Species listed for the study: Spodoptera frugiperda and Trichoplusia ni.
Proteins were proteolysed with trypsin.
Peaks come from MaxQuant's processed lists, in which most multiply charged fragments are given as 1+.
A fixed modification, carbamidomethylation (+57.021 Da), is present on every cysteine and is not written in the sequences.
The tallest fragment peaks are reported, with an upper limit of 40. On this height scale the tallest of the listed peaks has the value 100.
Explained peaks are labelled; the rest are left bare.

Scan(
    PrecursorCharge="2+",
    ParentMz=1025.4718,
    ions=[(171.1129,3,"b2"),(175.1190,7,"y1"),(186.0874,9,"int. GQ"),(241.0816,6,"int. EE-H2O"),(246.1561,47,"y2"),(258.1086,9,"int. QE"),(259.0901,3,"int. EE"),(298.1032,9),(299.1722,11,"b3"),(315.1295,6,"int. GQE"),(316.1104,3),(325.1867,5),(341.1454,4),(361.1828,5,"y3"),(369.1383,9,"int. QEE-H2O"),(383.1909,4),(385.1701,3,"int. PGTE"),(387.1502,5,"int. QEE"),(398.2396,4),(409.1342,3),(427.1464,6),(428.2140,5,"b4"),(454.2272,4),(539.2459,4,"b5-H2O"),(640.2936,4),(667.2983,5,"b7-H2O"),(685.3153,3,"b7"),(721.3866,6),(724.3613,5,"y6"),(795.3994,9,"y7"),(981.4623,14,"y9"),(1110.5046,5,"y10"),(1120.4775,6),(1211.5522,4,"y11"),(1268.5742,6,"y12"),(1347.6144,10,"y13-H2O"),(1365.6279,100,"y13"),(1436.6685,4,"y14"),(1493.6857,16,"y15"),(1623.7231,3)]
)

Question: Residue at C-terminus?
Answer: Arginine, i.e. R.

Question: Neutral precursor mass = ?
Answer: Evaluating 2 × (m/z − 1.00728) gives 2048.929 Da.

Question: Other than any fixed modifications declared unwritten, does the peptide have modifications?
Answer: None to report.

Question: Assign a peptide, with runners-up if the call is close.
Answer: LGQEEGAPGTEGEASYLDAR
Match confidence: 0.99

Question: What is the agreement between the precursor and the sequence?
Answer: The theoretical m/z is 1025.4716, which gives an error of +0.2 ppm.

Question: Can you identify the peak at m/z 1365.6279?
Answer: The ion observed at m/z 1365.6279 is y13. It represents the last 13 residues (PGTEGEASYLDAR), charge 1+.

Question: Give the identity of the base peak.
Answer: The peak at m/z 1365.6279 is y13: the last 13 residues (PGTEGEASYLDAR), charge 1+.

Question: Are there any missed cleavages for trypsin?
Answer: No missed sites.